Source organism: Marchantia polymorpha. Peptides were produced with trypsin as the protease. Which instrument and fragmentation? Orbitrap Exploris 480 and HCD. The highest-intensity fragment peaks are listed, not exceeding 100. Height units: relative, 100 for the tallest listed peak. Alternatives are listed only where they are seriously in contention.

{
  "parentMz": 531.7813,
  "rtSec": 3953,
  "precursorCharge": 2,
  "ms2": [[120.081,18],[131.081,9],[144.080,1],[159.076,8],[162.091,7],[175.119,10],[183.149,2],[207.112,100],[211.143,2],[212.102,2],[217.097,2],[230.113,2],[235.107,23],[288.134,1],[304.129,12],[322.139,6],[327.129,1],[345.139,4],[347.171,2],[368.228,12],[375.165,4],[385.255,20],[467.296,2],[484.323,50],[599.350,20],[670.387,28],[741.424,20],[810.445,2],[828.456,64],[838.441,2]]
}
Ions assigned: 175.119 y1 +R; 385.255 y3 +PI; 484.323 y4 +V; 599.350 y5 +D; 670.387 y6 +A; 741.424 y7 +A; 828.456 y8 +S; 235.107 b2 +SF; 322.139 b3 +S; 368.228 y3-NH3; 467.296 y4-NH3; 810.445 y8-H2O; 217.097 b2-H2O; 304.129 b3-H2O; 375.165 b4-H2O; 207.112 a2; 131.081 internal-SA-CO; 159.076 internal-SA; 183.149 internal-PI-CO; 211.143 internal-PI; 212.102 internal-SAA-H2O; 230.113 internal-SAA; 345.139 internal-SAAD; 120.081 F immonium
Hits: {"SFSAADVPIR": "99%"}
Error: -2.4 ppm | Backbone bonds with an ion: 7 of 9 | Protein match: LysM domain-containing protein (AXG93_4448s1050, A0A176VD03) | Location: 730-739 | Protein's organism: Marchantia polymorpha | Precursor neutral mass: 1061.548 Da | Stretches of unproven order: S1-F2, P8-I9